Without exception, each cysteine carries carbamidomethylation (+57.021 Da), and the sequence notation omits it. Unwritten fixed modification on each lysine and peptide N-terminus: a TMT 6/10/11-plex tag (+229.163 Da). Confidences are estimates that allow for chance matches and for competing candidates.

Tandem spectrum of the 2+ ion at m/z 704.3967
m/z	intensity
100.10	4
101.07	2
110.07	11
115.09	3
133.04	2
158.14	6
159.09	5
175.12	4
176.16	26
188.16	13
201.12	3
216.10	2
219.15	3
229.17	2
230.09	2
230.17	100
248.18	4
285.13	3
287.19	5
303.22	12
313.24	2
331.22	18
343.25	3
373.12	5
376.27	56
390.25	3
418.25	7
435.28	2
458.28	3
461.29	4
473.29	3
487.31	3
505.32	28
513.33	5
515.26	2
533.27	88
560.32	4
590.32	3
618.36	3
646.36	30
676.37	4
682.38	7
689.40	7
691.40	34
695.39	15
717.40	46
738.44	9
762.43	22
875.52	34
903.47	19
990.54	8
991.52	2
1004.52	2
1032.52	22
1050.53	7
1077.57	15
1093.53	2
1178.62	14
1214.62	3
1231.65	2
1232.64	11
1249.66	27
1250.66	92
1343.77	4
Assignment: TSDLAWEK, probability 99%
Modified residues: only the fixed ones; Chemical formula: C58[13C]8H104N12[15N]2O19; Bonds covered: 7 of 7; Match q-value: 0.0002; Neutral mass: 1406.779 Da; Order not shown by the fragments: none
Assignments: [(159.09, "immonium W"), (230.17, "whole tag"), (303.22, "a(1)"), (331.22, "b(1)"), (376.27, "y(1)"), (390.25, "a(2)"), (418.25, "b(2)"), (487.31, "y(2)-H2O"), (505.32, "y(2)"), (515.26, "b(3)-H2O"), (533.27, "b(3)"), (618.36, "a(4)"), (646.36, "b(4)"), (689.40, "a(5)"), (691.40, "y(3)"), (695.39, "prec-H2O^2"), (717.40, "b(5)"), (762.43, "y(4)"), (875.52, "y(5)"), (903.47, "b(6)"), (990.54, "y(6)"), (1004.52, "a(7)"), (1032.52, "b(7)"), (1077.57, "y(7)")]

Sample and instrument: In terms of species, the sample is from Nematostella vectensis. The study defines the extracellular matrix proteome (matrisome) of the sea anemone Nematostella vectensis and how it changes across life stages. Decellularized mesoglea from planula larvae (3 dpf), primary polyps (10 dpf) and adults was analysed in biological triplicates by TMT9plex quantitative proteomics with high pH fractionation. Recorded for this sample: material: decellularized mesoglea (extracellular matrix). Proteolysis: trypsin. Run on Q Exactive.